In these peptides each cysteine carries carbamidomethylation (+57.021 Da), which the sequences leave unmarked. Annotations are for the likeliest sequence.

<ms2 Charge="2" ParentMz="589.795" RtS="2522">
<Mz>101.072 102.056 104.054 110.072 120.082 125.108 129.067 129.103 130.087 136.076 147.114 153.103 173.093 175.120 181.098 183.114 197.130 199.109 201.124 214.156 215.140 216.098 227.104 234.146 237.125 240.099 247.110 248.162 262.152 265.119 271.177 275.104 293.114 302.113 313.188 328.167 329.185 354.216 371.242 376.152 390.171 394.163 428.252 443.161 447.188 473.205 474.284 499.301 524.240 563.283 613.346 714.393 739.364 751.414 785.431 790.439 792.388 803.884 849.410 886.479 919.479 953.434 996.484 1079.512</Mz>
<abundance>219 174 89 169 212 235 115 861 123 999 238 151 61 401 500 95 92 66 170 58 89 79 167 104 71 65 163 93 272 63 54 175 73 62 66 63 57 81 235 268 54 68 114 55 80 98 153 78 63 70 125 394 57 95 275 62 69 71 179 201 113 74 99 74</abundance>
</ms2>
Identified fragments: 175.120 -> y1 +R | 371.242 -> y3 +PV | 499.301 -> y4 +Q | 613.346 -> y5 +N | 714.393 -> y6 +T | 785.431 -> y7 +A | 886.479 -> y8 +T | 293.114 -> b2 +[+42.0106]-SY | 394.163 -> b3 +T | 354.216 -> y3-NH3 | 275.104 -> b2-H2O | 376.152 -> b3-H2O | 447.188 -> b4-H2O | 102.056 -> a1 | 265.119 -> a2 | 101.072 -> imm(Q) | 136.076 -> imm(Y)
Putative peptide: [+42.0106]-SYTATNQPVR (confidence 0.99)
PTMs: acetylation on the N-terminus
Chemical formula: C50H79N15O18
Calculated mass: 1177.5728 Da
Bond coverage: 7 of 9
Protein: Nuo1p (NUO1, A0A1D8PU10)
Residues: 2-11
Residues the ladder does not order: S1-Y2, P8-V9

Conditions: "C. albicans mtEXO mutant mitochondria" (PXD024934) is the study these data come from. Species: Candida albicans. Recorded for this sample: material: isolated mitochondria; extract: FASP trypsin digest. Proteins were proteolysed with trypsin. Fragment spectra were generated by HCD and measured on LTQ Orbitrap Elite.